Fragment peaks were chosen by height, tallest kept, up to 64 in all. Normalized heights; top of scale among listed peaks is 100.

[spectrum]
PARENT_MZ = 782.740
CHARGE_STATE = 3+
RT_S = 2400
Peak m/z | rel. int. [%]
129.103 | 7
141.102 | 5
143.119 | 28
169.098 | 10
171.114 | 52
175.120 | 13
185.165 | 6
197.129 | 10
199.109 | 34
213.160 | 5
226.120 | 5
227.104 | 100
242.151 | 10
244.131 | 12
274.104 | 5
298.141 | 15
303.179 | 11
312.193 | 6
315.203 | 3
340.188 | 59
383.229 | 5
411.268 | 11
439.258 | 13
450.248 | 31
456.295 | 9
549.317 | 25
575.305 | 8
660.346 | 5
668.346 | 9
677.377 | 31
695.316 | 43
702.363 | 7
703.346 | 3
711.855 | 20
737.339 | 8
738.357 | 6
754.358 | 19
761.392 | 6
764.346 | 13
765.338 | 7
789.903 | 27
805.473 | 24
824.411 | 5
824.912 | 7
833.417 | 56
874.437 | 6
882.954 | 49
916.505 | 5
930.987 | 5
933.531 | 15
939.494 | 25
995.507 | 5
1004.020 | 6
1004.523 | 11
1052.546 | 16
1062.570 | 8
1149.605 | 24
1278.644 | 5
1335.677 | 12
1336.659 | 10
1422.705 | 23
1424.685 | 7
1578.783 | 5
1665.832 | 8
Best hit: VAAPEIVSGVSGESEQKLRELF picked at isotope +1 - probable
PTMs: none
Theoretical neutral mass: 2344.2274 Da
Bonds covered: 15 of 21
Organism: Homo sapiens
Measured neutral mass: 2345.198 Da (M+1 peak)
Peak labels: {"a2": 143.119, "b2": 171.114, "IV-CO internal": 185.165, "IV internal": 213.160, "b3": 242.151, "y9(2+)": 575.305, "y11(2+)": 668.346, "y12-NH3(2+)": 703.346, "y12(2+)": 711.855, "y13(2+)": 761.392, "y14(2+)": 789.903, "y6": 805.473, "y15-H2O(2+)": 824.411, "y15-NH3(2+)": 824.912, "y15(2+)": 833.417, "y16-NH3(2+)": 874.437, "y16(2+)": 882.954, "y7-NH3": 916.505, "y17-NH3(2+)": 930.987, "y7": 933.531, "y17(2+)": 939.494, "y18-NH3(2+)": 995.507, "y18(2+)": 1004.020, "y18(2+) 13C": 1004.523, "y19(2+)": 1052.546, "y8": 1062.570, "y9": 1149.605, "y10": 1278.644, "y11": 1335.677, "y12": 1422.705, "y14": 1578.783, "y15": 1665.832}

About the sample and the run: This sample is of Homo sapiens origin. Precursor fragmentation: HCD.